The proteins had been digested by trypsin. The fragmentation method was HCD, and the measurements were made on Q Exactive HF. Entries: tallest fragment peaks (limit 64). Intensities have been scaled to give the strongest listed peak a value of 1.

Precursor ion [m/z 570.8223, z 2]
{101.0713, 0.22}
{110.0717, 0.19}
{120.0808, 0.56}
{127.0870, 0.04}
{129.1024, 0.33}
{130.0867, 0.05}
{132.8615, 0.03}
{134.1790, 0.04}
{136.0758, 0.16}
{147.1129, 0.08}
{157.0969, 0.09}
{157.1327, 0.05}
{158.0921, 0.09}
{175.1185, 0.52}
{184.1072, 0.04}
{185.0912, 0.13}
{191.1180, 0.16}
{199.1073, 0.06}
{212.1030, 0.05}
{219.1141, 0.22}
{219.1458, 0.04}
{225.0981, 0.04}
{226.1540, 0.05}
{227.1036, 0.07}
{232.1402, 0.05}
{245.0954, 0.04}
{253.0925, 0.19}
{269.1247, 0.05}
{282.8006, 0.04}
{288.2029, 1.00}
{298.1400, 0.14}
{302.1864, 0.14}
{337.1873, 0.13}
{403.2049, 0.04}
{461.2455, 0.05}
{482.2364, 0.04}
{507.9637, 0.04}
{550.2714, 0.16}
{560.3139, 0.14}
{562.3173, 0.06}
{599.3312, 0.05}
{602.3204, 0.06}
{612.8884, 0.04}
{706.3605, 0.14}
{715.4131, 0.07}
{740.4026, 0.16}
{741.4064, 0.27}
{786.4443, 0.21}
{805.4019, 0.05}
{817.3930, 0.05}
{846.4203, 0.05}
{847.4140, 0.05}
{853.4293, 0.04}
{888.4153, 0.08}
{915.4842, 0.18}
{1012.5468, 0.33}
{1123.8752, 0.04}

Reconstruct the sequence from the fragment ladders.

At charge 2+, a precursor m/z of 570.8223 gives a neutral mass of 1139.630 Da.

y-ion series, C-terminus onward, starting at 19.018 (water plus a proton):
y1 175.1185: +156.1007 = R
y2 288.2029: +113.0844 = L/I
y 602.3204: +314.1175 = a gap, not read here
y 715.4131: +113.0927 = L/I
y 786.4443: +71.0312 = A
y 915.4842: +129.0399 = E
y 1012.5468: +97.0626 = P
Step from the last y ion to MH+: 128.09 = K

b ions in order from the N-terminus, measured from a proton (1.007):
b2 226.1540: +225.1467 = a gap (could be K + P, in either order)
b 853.4293: +627.2753 = a gap, not read here
MH+ less water exceeds the last b ion by 269.20, corresponding to a gap (could be L/I + R, in either order)

From these steps alone: KPEAL(314.1175 Da)LR. Mass does not tell L from I, so L stands for either.

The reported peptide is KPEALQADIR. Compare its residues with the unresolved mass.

Gap 314.1175 -> QAD (314.123)
Total: 1139.630 Da calculated, 1139.630 Da from the precursor.

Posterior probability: 0.99
Matched peaks: 101.0713 imm Q; 158.0921 y(1)-NH3; 175.1185 y(1); 226.1540 b(2); 288.2029 y(2); 298.1400 int. PEA; 337.1873 b(3)-H2O; 562.3173 precursor-NH3 2+; 602.3204 y(5); 715.4131 y(6); 786.4443 y(7); 853.4293 b(8); 915.4842 y(8); 1012.5468 y(9)